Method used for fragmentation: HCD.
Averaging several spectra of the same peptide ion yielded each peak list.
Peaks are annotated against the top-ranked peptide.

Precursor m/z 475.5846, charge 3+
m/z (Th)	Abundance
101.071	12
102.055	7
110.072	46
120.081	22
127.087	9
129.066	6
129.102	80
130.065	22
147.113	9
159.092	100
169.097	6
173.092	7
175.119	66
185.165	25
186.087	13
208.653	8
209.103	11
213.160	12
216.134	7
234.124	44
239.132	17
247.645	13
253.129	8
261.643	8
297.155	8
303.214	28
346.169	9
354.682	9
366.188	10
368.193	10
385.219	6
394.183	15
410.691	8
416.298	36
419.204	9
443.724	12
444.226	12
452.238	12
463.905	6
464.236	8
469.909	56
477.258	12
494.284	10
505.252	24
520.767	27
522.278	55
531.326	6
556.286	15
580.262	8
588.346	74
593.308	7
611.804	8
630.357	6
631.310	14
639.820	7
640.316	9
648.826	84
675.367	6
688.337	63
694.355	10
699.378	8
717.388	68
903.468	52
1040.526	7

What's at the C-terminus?
R (arginine).

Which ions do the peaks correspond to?
y1 +R = 175.12; y2 +K = 303.21; y3 +I = 416.30; y3 2+ = 208.65; y4 +D = 531.33; y5 +G = 588.35; y6 +E = 717.39; y7 +W = 903.47; y7 2+ = 452.24; y8 +H = 1040.53; y8 2+ = 520.77; y9 2+ +A = 556.29; y11 2+ +GQ = 648.83; b4 = 385.22; b5 +H = 522.28; b5 2+ = 261.64; b6 2+ +W = 354.68; b7 2+ +E = 419.20; y6-H2O = 699.38; y7-NH3 2+ = 443.72; y10-NH3 2+ = 611.80; y11-H2O 2+ = 639.82; y11-NH3 2+ = 640.32; b2-NH3 = 169.10; b3-NH3 = 297.16; b4-NH3 = 368.19; b5-NH3 = 505.25; b5-NH3 2+ = 253.13; b6-NH3 2+ = 346.17; b7-NH3 2+ = 410.69; a5 = 494.28; prec-NH3 3+ = 469.91; GQ internal = 186.09; AH internal = 209.10; GQAH internal = 394.18; Q immonium = 101.07; E immonium = 102.06; H immonium = 110.07; W immonium = 159.09; y7-NH3 2+ iso1 = 444.23

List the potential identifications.
- KGQAHWEGDIKR 99%

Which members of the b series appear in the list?
b4, b5, b6 and b7.

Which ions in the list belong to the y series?
y1, y2, y3, y4, y5, y6, y7, y8, y9 and y11.